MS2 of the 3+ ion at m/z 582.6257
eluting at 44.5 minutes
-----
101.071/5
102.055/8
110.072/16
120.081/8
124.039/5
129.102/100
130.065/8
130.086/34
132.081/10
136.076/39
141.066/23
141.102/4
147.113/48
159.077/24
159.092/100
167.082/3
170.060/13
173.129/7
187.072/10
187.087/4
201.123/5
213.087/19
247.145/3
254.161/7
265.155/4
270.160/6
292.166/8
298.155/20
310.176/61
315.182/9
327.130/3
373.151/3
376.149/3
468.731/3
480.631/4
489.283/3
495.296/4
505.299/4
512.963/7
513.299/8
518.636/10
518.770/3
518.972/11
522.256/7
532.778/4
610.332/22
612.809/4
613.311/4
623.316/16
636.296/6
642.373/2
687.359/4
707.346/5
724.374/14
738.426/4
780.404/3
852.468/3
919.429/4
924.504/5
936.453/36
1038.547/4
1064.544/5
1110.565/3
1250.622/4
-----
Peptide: GEWKPRQIDNPDYK, confident
Modifications: none; Molecular formula: C78H116N22O24; Mass error: +1.1 ppm; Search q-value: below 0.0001; Protein: Calreticulin (Calr, P14211); Location: 273-286; Observed mass: 1744.855 Da
Explained peaks: y1-H2O at 129.10 | imm W at 159.09 | y2 at 310.18 | y1 at 147.11 | imm Y at 136.08 | y1-NH3 at 130.09 | a2 at 159.08 | int. PRQID at 610.33 | int. PD at 213.09 | y10(2+) at 623.32 | int. PRQIDN at 724.37 | b2 at 187.07 | int. WK at 315.18 | imm E at 102.06 | y2-H2O at 292.17 | y4 at 522.26 | int. PR at 254.16 | y5 at 636.30 | imm Q at 101.07 | y11(2+) at 687.36 | b10(2+) 13C at 613.31 | b10(2+) at 612.81 | b9 at 1110.57 | int. DNP at 327.13 | y12(2+) at 780.40 | b3 at 373.15 | int. PDY at 376.15

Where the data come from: The specimen is from Mus musculus. Experimental condition: fraction: SAX fraction pH 11. Enzyme used for proteolysis: trypsin. Note that fragmentation was by HCD.